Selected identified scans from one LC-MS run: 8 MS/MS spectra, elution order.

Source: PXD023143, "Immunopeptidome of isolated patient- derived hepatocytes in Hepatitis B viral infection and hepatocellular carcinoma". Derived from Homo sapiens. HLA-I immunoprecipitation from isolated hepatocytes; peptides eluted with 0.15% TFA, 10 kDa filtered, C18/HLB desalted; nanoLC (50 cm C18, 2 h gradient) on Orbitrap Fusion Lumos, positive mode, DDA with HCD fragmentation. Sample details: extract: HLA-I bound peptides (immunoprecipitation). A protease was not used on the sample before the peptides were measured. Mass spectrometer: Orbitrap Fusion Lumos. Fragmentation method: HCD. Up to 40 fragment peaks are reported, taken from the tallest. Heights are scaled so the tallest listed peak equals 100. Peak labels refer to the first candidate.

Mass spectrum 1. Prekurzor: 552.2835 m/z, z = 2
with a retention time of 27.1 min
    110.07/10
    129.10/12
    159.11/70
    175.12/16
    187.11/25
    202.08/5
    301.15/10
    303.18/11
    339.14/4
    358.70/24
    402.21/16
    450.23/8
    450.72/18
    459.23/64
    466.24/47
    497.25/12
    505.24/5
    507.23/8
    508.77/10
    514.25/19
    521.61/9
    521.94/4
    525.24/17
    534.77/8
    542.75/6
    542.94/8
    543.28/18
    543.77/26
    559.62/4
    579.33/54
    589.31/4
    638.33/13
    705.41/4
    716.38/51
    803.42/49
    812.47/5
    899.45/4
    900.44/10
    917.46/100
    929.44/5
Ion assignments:
110.07 → imm(H)
159.11 → a(2)+
175.12 → y(1)+
187.11 → b(2)+
202.08 → int NS
301.15 → b(3)+
303.18 → y(2)+
339.14 → int NSH
358.70 → y(5)++
402.21 → y(6)++
450.23 → y(7)-H2O++
450.72 → y(7)-NH3++
459.23 → y(7)++
466.24 → y(3)+
497.25 → a(5)+
507.23 → b(5)-H2O+
508.77 → y(8)++
525.24 → b(5)+
543.28 → p-H2O++
543.77 → p-NH3++
579.33 → y(4)+
638.33 → b(6)+
716.38 → y(5)+
803.42 → y(6)+
899.45 → y(7)-H2O+
900.44 → y(7)-NH3+
917.46 → y(7)+
929.44 → b(8)+
Peptide call: SVNSHIYQR
Reliability: 99%
Formula: C47H74N16O15 | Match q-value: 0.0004

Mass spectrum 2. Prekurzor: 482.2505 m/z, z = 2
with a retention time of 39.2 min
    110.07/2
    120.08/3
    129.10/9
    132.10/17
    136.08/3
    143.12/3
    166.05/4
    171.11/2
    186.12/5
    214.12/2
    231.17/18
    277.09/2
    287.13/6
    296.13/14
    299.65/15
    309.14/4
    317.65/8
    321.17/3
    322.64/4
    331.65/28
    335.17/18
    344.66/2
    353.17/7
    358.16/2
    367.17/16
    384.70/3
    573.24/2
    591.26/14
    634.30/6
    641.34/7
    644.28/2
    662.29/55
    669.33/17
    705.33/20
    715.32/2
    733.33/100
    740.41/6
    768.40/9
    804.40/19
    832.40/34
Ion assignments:
132.10 → y(1)+
143.12 → int AV-CO
171.11 → int AV
231.17 → y(2)+
287.13 → b(5)-H2O++
296.13 → b(5)++
322.64 → b(6)-H2O++
331.65 → b(6)++
358.16 → b(7)-H2O++
367.17 → b(7)++
573.24 → b(5)-H2O+
591.26 → b(5)+
634.30 → a(6)+
644.28 → b(6)-H2O+
662.29 → b(6)+
669.33 → b(7)-CH4SO+
705.33 → a(7)+
715.32 → b(7)-H2O+
733.33 → b(7)+
768.40 → b(8)-CH4SO+
804.40 → a(8)+
832.40 → b(8)+
Peptide call: ERSAM(+15.99)AAVL
Reliability: 99%
Formula: C39H70N12O14S | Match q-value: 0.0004

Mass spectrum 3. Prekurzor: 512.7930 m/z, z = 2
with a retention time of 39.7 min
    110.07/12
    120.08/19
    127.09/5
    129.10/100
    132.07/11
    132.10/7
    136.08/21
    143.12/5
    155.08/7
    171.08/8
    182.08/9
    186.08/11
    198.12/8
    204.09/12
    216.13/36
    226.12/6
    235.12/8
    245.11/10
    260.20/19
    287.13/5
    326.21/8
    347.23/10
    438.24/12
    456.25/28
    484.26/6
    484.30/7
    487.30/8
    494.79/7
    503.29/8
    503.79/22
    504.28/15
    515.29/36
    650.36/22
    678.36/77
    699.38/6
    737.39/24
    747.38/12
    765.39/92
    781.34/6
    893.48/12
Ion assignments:
132.10 → y(1)+
136.08 → imm(Y)
198.12 → int SK-H2O
216.13 → int SK
260.20 → y(2)+
347.23 → y(3)+
438.24 → b(8)-H2O++
487.30 → a(5)+
503.79 → p-H2O++
504.28 → p-NH3++
515.29 → b(5)+
650.36 → a(6)+
678.36 → b(6)+
737.39 → a(7)+
747.38 → b(7)-H2O+
765.39 → b(7)+
893.48 → b(8)+
Peptide call: RASSIYSKL
Reliability: 98%
Formula: C45H77N13O14 | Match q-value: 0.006

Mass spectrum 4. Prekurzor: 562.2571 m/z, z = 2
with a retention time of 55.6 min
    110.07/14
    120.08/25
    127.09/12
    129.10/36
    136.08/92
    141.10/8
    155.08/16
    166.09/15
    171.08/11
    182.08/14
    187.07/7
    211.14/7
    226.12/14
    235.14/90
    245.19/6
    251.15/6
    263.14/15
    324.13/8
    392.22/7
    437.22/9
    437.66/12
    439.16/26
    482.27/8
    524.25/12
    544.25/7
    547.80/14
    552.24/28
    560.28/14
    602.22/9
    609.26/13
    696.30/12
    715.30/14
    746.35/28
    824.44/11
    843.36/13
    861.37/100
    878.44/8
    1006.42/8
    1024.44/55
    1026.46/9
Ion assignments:
110.07 → imm(H)
120.08 → imm(F)
136.08 → imm(Y)
166.09 → y(1)+
187.07 → int GE
235.14 → a(2)+
251.15 → int HL
263.14 → b(2)+
324.13 → int GEH
437.22 → int GEHL
439.16 → int DGEH
560.28 → y(5)+
746.35 → y(7)+
843.36 → y(8)-H2O+
861.37 → y(8)+
1006.42 → y(9)-H2O+
1024.44 → y(9)+
Peptide call: VYDGEHLGSF
Reliability: 99%
Formula: C51H70N12O17 | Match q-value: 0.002

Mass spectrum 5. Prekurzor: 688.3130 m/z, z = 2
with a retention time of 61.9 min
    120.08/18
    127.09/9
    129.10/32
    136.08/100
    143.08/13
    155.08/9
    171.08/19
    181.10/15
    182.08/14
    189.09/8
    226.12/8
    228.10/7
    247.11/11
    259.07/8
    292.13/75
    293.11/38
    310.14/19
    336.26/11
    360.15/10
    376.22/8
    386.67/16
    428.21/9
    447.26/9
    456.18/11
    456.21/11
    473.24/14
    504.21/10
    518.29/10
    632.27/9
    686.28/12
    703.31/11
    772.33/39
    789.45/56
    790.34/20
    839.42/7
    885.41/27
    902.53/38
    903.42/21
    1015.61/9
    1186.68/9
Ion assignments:
136.08 → imm(Y)
182.08 → y(1)+
259.07 → b(2)-NH3+
292.13 → y(2)-H2O+
293.11 → y(2)-NH3+
310.14 → y(2)+
428.21 → int IDQA
456.18 → y(3)-NH3+
504.21 → b(4)+
632.27 → b(5)+
686.28 → b(6)-NH3+
703.31 → b(6)+
772.33 → b(7)-H2O+
790.34 → b(7)+
839.42 → b(8)-CH4SO+
885.41 → b(8)-H2O+
903.42 → b(8)+
Peptide call: QM(+15.99)IDQASLYQY
Reliability: 99%
Formula: C60H90N14O21S | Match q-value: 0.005

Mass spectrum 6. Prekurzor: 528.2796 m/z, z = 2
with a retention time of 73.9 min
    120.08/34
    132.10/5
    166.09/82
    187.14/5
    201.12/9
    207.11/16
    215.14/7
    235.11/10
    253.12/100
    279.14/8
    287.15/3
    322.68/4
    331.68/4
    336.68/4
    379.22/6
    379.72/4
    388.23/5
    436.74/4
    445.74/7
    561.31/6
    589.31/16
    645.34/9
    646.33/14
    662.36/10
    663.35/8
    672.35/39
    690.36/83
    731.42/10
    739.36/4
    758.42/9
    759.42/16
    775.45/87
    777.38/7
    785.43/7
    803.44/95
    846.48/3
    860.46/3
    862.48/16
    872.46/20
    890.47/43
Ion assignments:
120.08 → imm(F)
166.09 → y(1)+
187.14 → int LT-CO
201.12 → int IS
215.14 → int LT
235.11 → y(2)-H2O+
253.12 → y(2)+
287.15 → b(2)-NH3+
336.68 → b(6)-H2O++
436.74 → b(8)-H2O++
445.74 → b(8)++
561.31 → a(5)+
589.31 → b(5)+
662.36 → a(6)+
672.35 → b(6)-H2O+
690.36 → b(6)+
775.45 → a(7)+
785.43 → b(7)-H2O+
803.44 → b(7)+
862.48 → a(8)+
872.46 → b(8)-H2O+
890.47 → b(8)+
Peptide call: FRDGLTISF
Reliability: 99%
Formula: C49H74N12O14 | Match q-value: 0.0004

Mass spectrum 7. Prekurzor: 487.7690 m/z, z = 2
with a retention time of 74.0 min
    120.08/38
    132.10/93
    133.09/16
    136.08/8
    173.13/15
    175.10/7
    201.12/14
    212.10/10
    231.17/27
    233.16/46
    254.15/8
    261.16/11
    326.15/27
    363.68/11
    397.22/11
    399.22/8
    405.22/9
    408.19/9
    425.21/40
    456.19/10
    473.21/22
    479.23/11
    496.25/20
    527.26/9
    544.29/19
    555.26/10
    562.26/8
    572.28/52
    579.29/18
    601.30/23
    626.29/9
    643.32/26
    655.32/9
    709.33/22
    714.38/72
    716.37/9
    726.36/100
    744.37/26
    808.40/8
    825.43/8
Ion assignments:
120.08 → imm(F)
132.10 → y(1)+
173.13 → int TV-CO
201.12 → int TV
212.10 → int PN
231.17 → y(2)+
326.15 → int PNN
425.21 → int PNNV
456.19 → b(4)-NH3+
473.21 → b(4)+
496.25 → int PNNVA
544.29 → a(5)+
555.26 → b(5)-NH3+
572.28 → b(5)+
626.29 → b(6)-NH3+
643.32 → b(6)+
716.37 → a(7)+
726.36 → b(7)-H2O+
744.37 → b(7)+
825.43 → b(8)-H2O+
Peptide call: FPNNVATVL
Reliability: 99%
Formula: C45H71N11O13 | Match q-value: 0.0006

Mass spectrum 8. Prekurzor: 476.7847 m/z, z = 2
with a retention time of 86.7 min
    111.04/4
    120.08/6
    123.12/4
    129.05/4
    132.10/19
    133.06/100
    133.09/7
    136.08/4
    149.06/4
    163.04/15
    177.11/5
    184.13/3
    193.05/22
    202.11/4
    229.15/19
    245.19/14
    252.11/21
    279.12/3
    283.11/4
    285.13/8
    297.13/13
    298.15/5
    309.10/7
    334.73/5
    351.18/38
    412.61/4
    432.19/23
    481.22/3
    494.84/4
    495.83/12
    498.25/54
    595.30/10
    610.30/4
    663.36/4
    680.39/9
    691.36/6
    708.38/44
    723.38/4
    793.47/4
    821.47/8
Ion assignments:
120.08 → imm(F)
132.10 → y(1)+
245.19 → y(2)+
252.11 → b(2)+
298.15 → b(5)++
351.18 → b(3)+
481.22 → b(4)-NH3+
498.25 → b(4)+
595.30 → b(5)+
680.39 → a(6)+
691.36 → b(6)-NH3+
708.38 → b(6)+
793.47 → a(7)+
821.47 → b(7)+
Peptide call: NHVFPLLL
Reliability: 99%
Formula: C47H73N11O10 | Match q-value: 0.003